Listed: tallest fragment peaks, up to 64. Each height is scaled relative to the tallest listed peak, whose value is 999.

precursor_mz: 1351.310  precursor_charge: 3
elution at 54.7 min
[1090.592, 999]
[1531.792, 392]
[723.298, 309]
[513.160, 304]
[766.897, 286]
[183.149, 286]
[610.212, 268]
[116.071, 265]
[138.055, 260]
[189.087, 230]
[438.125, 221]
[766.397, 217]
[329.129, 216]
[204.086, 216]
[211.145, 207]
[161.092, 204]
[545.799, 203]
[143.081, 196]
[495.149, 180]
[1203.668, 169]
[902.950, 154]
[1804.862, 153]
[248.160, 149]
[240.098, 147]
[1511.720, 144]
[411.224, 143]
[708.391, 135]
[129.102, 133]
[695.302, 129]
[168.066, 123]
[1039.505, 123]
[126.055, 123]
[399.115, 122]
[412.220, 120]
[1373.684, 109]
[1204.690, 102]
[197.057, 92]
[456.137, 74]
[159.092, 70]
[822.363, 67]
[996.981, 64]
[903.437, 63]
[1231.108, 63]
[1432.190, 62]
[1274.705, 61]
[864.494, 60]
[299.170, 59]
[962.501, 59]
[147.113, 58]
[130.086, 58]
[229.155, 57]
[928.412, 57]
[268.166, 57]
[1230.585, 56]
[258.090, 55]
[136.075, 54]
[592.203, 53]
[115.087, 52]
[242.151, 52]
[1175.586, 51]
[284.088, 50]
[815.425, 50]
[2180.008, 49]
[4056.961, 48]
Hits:
- TC[+57.0215]SGDSGGPLVC[+57.0215]NGVLQGITSWGSEPC[+57.0215]ALPERPSLYTK as its M+1 isotope - 75%
- TC[+57.0215]SGDSGGPLVC[+57.0215]N[+0.9840]GVLQGITSWGSEPC[+57.0215]ALPERPSLYTK - 10%
Either deamidation, or the instrument picked a heavier isotope.
Observed mass: 4050.908 Da (M+1 peak)
Interpreted peaks under the best match:
[1090.592, 999] "y(9)+"
[1531.792, 392] "y(13)+"
[723.298, 309] "unassigned"
[513.160, 304] "unassigned"
[766.897, 286] "y(13)++ isotope"
[183.149, 286] "unassigned"
[610.212, 268] "unassigned"
[116.071, 265] "y(2)-NH3++"
[138.055, 260] "unassigned"
[189.087, 230] "unassigned"
[438.125, 221] "unassigned"
[766.397, 217] "y(13)++"
[329.129, 216] "int. PC[+57.0215]A"
[204.086, 216] "unassigned"
[211.145, 207] "unassigned"
[161.092, 204] "unassigned"
[545.799, 203] "y(9)++"
[143.081, 196] "unassigned"
[495.149, 180] "unassigned"
[1203.668, 169] "y(10)+"
[902.950, 154] "y(16)++"
[1804.862, 153] "unassigned"
[248.160, 149] "y(2)+"
[240.098, 147] "unassigned"
[1511.720, 144] "unassigned"
[411.224, 143] "y(3)+"
[708.391, 135] "y(6)+"
[129.102, 133] "y(1)-H2O+"
[695.302, 129] "unassigned"
[168.066, 123] "unassigned"
[1039.505, 123] "y(18)++"
[126.055, 123] "unassigned"
[399.115, 122] "unassigned"
[412.220, 120] "unassigned"
[1373.684, 109] "y(25)++"
[1204.690, 102] "unassigned"
[197.057, 92] "unassigned"
[456.137, 74] "unassigned"
[159.092, 70] "immonium W"
[822.363, 67] "unassigned"
[996.981, 64] "unassigned"
[903.437, 63] "unassigned"
[1231.108, 63] "unassigned"
[1432.190, 62] "unassigned"
[1274.705, 61] "y(11)+"
[864.494, 60] "y(7)+"
[299.170, 59] "int. LQG"
[962.501, 59] "unassigned"
[147.113, 58] "y(1)+"
[130.086, 58] "y(1)-NH3+"
[229.155, 57] "unassigned"
[928.412, 57] "unassigned"
[268.166, 57] "int. GPL"
[1230.585, 56] "y(22)-NH3++"
[258.090, 55] "unassigned"
[136.075, 54] "immonium Y"
[592.203, 53] "unassigned"
[115.087, 52] "unassigned"
[242.151, 52] "unassigned"
[1175.586, 51] "unassigned"
[284.088, 50] "unassigned"
[815.425, 50] "unassigned"
[2180.008, 49] "unassigned"
[4056.961, 48] "unassigned"

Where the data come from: In terms of species, the sample is from Homo sapiens. Ejaculated human spermatozoa proteins fractionated and trypsin-digested; shotgun LC-MS/MS on Q Exactive instruments, with targeted LC-SRM and immunohistochemistry validation. Sample conditions: material: ejaculated spermatozoa. The fragments were produced by HCD.